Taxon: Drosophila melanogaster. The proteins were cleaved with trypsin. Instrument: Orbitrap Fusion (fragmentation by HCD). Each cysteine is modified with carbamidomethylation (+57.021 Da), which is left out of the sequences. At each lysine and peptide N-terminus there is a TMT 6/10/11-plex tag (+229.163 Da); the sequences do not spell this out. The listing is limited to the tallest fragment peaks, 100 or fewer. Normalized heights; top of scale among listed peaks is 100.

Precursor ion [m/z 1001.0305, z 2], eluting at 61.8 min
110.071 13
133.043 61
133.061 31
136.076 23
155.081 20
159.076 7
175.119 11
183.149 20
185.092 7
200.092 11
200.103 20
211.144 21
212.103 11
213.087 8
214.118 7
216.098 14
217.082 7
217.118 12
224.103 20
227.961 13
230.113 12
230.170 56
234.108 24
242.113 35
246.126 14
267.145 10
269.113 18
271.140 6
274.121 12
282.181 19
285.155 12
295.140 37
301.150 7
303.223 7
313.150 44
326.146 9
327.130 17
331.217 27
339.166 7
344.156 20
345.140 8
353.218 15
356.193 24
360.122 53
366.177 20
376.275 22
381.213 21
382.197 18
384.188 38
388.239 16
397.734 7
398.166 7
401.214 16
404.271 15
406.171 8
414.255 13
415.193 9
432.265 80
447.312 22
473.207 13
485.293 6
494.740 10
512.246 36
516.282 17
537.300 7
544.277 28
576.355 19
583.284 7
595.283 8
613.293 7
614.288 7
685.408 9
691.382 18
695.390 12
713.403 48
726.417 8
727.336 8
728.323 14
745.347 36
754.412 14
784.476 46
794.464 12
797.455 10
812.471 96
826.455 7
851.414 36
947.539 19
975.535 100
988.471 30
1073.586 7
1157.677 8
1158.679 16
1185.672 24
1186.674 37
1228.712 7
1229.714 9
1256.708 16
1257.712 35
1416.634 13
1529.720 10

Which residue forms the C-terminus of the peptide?
Asparagine (N)

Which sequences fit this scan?
1) TTPPSVYPLAPGSAAQTN, probability 99%

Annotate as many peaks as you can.
133.061: y1
234.108: y2
745.347: y8
331.217: b1
432.265: b2
713.403: b5
812.471: b6
975.535: b7
1185.672: b9
1256.708: b10
216.098: y2-H2O
217.082: y2-NH3
344.156: y3-H2O
345.140: y3-NH3
415.193: y4-H2O
727.336: y8-H2O
728.323: y8-NH3
414.255: b2-H2O
695.390: b5-H2O
794.464: b6-H2O
303.223: a1
404.271: a2
685.408: a5
784.476: a6
947.539: a7
1157.677: a9
1228.712: a10
212.103: internal SAA-H2O
224.103: internal PGS-H2O
230.113: internal SAA
242.113: internal PGS
271.140: internal AAQ
282.181: internal PLA
301.150: internal AQT
313.150: internal APGS
381.213: internal PPSV
384.188: internal PGSAA
512.246: internal PGSAAQ
544.277: internal PPSVY
136.076: immonium Y
230.170: intact tag
1229.714: a10 iso1